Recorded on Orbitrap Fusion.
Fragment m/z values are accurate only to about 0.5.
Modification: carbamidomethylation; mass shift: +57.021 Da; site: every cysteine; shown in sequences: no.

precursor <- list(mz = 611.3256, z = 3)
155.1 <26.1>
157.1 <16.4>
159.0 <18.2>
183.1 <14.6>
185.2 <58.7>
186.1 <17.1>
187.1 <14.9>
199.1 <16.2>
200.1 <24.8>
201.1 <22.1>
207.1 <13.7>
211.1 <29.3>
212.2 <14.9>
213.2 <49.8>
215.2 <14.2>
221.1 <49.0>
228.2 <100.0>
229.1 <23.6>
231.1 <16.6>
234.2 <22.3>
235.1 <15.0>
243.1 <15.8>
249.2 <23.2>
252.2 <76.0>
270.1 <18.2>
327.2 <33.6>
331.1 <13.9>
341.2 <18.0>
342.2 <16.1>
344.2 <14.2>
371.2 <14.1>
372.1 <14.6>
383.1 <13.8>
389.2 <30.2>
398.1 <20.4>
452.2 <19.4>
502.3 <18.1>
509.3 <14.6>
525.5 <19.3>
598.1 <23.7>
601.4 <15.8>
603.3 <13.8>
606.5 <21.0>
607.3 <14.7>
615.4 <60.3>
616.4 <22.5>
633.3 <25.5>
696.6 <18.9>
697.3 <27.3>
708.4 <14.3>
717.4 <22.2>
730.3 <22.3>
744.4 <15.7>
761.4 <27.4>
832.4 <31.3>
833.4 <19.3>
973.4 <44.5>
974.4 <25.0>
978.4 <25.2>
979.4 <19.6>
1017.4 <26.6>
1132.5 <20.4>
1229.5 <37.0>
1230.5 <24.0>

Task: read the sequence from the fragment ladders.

Precursor neutral mass is 1830.955 Da (m/z 611.3256, charge state 3+).

Starting from water plus a proton (19.018), the y series reads from the C-terminus:
y ion 155.1: +136.1 = an open gap
y ion 252.2: +97.1 = P
y ion 389.2: +137.0 = H
y ion 502.3: +113.1 = L/I
y ion 633.3: +131.0 = M
y ion 761.4: +128.1 = K/Q
y ion 832.4: +71.0 = A
y ion 1017.4: +185.0 = a gap, perhaps A + N, or G + K/Q
y ion 1132.5: +115.1 = D
y ion 1229.5: +97.0 = P
The last y ion falls 602.5 short of MH+, which corresponds to an open gap

b series, N-terminal end first, starting from the mass of a proton (1.007):
b2 228.2: +227.2 = a gap, perhaps A + R, or K/Q + V, or L/I + N
b3 327.2: +99.0 = V
b5 603.3: +276.1 = a gap, perhaps E + F, or E + M(+15.99), or L/I + Y

What the steps support is (227.2 Da)V(276.1 Da)PD(185.0 Da)A(K/Q)MLHP(136.1 Da); they leave the rest open. Each L may be isoleucine.

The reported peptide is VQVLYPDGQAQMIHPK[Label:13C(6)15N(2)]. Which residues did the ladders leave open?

VQ weighs 227.127, for the gap of 227.2.
LY weighs 276.147, for the gap of 276.1.
GQ weighs 185.080, for the gap of 185.0.
K[Label:13C(6)15N(2)] weighs 136.109, for the gap of 136.1.
The whole peptide comes to 1830.954 Da, against 1830.955 measured.

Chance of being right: 99%
Peak assignments: 155.1: y_1, 200.1: a_2, 211.1: b_2-17, 228.2: b_2, 234.2: y_2-18, 252.2: y_2, 327.2: b_3, 371.2: y_3-18, 389.2: y_3, 502.3: y_4, 509.3: y_9^2, 603.3: b_5, 615.4: y_11^2, 633.3: y_5, 697.3: y_12^2, 744.4: y_6-17 or y_13-18^2, 761.4: y_6, 832.4: y_7, 833.4: y_7 13C, 1017.4: y_9, 1132.5: y_10, 1229.5: y_11, 1230.5: y_11 13C